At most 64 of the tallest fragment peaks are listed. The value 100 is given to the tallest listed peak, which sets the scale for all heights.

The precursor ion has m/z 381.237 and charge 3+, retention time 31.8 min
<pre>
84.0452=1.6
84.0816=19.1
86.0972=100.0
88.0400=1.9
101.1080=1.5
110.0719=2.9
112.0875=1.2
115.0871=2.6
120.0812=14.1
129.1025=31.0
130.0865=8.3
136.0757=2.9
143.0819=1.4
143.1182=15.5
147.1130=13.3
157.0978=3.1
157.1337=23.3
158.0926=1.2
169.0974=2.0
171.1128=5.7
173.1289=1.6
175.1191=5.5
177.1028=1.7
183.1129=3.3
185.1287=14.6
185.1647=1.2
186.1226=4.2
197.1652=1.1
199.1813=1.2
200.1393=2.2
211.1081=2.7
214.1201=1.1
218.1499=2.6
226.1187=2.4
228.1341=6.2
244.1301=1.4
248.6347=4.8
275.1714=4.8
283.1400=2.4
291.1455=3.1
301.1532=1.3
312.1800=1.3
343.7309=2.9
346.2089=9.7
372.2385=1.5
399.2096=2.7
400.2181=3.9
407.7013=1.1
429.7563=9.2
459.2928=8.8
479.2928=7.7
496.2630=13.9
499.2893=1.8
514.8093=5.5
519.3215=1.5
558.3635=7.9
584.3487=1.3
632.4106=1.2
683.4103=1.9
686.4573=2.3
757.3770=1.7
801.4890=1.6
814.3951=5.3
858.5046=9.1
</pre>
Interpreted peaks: 147.1130 is y1 | 218.1499 is y2 | 275.1714 is y3 | 346.2089 is y4 | 459.2928 is y5 | 558.3635 is y6 | 686.4573 is y7 | 343.7309 is y7 2+ | 801.4890 is y8 | 858.5046 is y9 | 429.7563 is y9 2+ | 479.2928 is y10 2+ | 514.8093 is y11 2+ | 185.1287 is b2 | 683.4103 is b7 | 129.1025 is y1-H2O | 130.0865 is y1-NH3 | 200.1393 is y2-H2O | 157.1337 is a2 | 143.1182 is int. AV-CO | 157.0978 is int. VG | 171.1128 is int. AV | 244.1301 is int. DK | 301.1532 is int. GDK | 400.2181 is int. VGDK | 84.0816 is imm K-NH3 | 86.0972 is imm L/I | 88.0400 is imm D | 101.1080 is imm K
Possible peptides:
1. LAVGDKVIAGAK - very strong, 99%
Modifications: none; Chemical formula: C51H92N14O15; Monoisotopic mass: 1140.6867 Da; Matched intensity: 75%; Backbone bonds with an ion: 11 of 11; Precursor neutral mass: 1140.689 Da; Order not fixed by the main ion series: none
Looks chimeric with: LNVGGGFPSHR, charge 3, m/z 380.87; its peaks: 175.1191 is y1 | 228.1341 is b2 | 312.1800 is y2 | 399.2096 is y3 | 496.2630 is y4 | 757.3770 is y7 | 814.3951 is y8

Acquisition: The biological source of the sample is Paracoccus denitrificans PD1222. Conditions of this sample: strain: PD1222; material: cells; time: mid-exponential phase; extract: SDS lysate, tryptic peptides (SP3). Digestion enzyme: trypsin. Instrument for these spectra: Q Exactive.